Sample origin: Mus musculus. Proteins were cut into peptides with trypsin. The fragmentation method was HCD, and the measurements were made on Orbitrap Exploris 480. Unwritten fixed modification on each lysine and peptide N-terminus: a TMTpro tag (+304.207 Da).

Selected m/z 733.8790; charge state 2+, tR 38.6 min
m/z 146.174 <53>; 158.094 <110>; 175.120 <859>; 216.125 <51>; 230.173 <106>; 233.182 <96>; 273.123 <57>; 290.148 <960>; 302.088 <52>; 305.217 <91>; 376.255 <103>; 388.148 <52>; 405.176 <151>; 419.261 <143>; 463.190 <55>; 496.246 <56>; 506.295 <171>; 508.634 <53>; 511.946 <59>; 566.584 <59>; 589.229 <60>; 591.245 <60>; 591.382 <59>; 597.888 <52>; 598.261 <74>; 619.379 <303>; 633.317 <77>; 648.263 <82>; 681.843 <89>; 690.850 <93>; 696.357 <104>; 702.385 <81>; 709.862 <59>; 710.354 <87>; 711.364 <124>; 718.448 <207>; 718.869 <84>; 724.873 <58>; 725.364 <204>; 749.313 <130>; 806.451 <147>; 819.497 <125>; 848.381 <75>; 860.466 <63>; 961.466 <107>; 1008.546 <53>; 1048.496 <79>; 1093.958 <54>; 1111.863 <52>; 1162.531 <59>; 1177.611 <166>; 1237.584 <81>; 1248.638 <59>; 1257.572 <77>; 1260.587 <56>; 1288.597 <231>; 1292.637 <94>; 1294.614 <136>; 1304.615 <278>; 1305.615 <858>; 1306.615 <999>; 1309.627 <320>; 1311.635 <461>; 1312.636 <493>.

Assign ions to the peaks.
290.15 = y2; 175.12 = y1; 619.38 = b3; 718.45 = b4; 725.36 = precursor-NH3++; 506.30 = b2; 1177.61 = b9; 405.18 = y3; 419.26 = b1; 749.31 = y7; 819.50 = b5; 158.09 = y1-NH3; 961.47 = y9; 1292.64 = b10; 305.22 = tag ion; 648.26 = y6; 1048.50 = y10; 848.38 = y8; 591.25 = y5; 591.38 = a3; 724.87 = precursor-H2O++; 273.12 = y2-NH3; 388.15 = y3-NH3

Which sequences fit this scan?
{"NSLVTGGEDDR": 0.99}

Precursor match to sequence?
We calculate m/z 733.8739, so the error is +6.9 ppm.

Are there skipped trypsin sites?
None.

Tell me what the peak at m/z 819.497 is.
The signal at m/z 819.497 corresponds to b5, namely the first 5 residues (NSLVT), charge 1+.